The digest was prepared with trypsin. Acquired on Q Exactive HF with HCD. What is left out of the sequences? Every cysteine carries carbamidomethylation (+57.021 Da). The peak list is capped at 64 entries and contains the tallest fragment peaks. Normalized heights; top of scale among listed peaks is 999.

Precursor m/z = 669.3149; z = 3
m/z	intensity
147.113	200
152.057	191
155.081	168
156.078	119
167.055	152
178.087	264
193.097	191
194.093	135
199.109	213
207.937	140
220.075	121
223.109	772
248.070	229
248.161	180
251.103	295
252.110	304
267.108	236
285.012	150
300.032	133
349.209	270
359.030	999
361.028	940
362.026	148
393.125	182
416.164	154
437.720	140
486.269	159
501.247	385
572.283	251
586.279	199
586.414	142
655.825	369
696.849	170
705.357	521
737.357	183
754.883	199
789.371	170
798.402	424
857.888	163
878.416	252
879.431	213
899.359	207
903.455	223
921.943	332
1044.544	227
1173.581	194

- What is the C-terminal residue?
  Lysine (K).

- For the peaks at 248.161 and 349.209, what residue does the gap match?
  A difference of 101.048 is observed; it matches threonine (T), residue mass 101.048.

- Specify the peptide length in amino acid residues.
  Length: 17 residues.

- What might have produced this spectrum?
  YSCSVVHEGLHNHHTTK 99%

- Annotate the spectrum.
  {"y1+": 147.11, "internal SC-CO": 220.08, "a2+": 223.11, "internal SC": 248.07, "y2+": 248.16, "b2+": 251.10, "internal HN": 252.11, "internal HE": 267.11, "y3+": 349.21, "b3-H2O+": 393.13, "y7++": 437.72, "y4+": 486.27, "y11++": 655.83, "y12-NH3++": 696.85, "y12++": 705.36, "y6+": 737.36, "y13++": 754.88, "y14++": 798.40, "y15++": 878.42, "y16++": 921.94, "y9+": 1044.54, "y10+": 1173.58}

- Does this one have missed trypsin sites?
  No missed sites.